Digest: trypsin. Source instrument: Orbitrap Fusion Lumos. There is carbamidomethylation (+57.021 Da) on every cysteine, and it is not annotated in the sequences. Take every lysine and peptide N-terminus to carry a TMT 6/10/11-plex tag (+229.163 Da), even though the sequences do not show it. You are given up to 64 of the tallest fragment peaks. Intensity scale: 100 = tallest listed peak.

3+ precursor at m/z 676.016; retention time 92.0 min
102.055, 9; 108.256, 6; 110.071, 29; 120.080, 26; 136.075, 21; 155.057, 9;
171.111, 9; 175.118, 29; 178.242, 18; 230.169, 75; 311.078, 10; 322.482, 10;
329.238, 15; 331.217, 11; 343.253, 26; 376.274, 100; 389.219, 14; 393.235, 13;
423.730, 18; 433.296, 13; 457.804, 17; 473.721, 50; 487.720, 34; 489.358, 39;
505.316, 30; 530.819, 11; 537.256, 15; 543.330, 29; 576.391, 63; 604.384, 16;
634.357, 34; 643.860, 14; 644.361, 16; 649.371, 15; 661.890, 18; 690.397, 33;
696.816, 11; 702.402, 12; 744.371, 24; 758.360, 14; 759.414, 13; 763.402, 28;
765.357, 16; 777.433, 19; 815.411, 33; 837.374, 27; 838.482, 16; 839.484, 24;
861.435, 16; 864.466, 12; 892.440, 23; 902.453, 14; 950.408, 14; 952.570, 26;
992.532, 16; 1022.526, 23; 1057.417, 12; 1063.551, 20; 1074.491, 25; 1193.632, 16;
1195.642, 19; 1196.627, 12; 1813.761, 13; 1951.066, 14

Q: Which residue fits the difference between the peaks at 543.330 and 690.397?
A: Gap 147.067: phenylalanine (F), residue mass 147.068.

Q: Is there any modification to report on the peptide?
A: None.

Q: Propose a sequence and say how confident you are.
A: LAEFSSQAAEEEEK
Posterior probability: 99%
Other contenders: -

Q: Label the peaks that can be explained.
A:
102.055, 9 imm. E; 108.256, 6 ?; 110.071, 29 ?; 120.080, 26 imm. F; 136.075, 21 ?; 155.057, 9 ?;
171.111, 9 ?; 175.118, 29 ?; 178.242, 18 ?; 230.169, 75 tag ion; 311.078, 10 ?; 322.482, 10 ?;
329.238, 15 ?; 331.217, 11 ?; 343.253, 26 b(1)+; 376.274, 100 y(1)+; 389.219, 14 ?; 393.235, 13 ?;
423.730, 18 ?; 433.296, 13 ?; 457.804, 17 ?; 473.721, 50 ?; 487.720, 34 ?; 489.358, 39 ?;
505.316, 30 y(2)+; 530.819, 11 ?; 537.256, 15 ?; 543.330, 29 b(3)+; 576.391, 63 ?; 604.384, 16 ?;
634.357, 34 y(3)+; 643.860, 14 ?; 644.361, 16 ?; 649.371, 15 ?; 661.890, 18 ?; 690.397, 33 b(4)+;
696.816, 11 ?; 702.402, 12 ?; 744.371, 24 ?; 758.360, 14 ?; 759.414, 13 b(5)-H2O+; 763.402, 28 y(4)+;
765.357, 16 ?; 777.433, 19 b(5)+; 815.411, 33 ?; 837.374, 27 ?; 838.482, 16 ?; 839.484, 24 ?;
861.435, 16 ?; 864.466, 12 b(6)+; 892.440, 23 y(5)+; 902.453, 14 ?; 950.408, 14 ?; 952.570, 26 ?;
992.532, 16 b(7)+; 1022.526, 23 ?; 1057.417, 12 ?; 1063.551, 20 b(8)+; 1074.491, 25 ?; 1193.632, 16 ?;
1195.642, 19 ?; 1196.627, 12 ?; 1813.761, 13 ?; 1951.066, 14 ?

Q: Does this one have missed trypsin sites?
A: There are none.

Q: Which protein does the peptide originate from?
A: Myosin heavy chain 14 (MYH14, A0ABI8A7B1), residues 976 to 989.

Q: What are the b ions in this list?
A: b1, b3, b4, b5, b6, b7 and b8.